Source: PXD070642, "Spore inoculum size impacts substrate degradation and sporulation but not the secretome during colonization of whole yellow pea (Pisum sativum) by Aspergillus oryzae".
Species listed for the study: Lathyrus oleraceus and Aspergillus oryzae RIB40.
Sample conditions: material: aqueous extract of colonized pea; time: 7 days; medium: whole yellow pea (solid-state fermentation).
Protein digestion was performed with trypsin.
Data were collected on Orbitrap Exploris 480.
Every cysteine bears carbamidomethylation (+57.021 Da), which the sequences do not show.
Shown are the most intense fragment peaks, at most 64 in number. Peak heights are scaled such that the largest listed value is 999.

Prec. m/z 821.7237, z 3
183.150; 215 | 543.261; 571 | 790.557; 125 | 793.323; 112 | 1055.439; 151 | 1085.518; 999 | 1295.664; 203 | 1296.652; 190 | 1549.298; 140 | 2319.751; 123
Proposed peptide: YFLDNDSAEIPIPSNQNCPLR (confidence 60%)
Measured neutral mass: 2462.149 Da
Ions assigned:
1085.52 y9
543.26 y9^2
1295.66 y11
1055.44 b9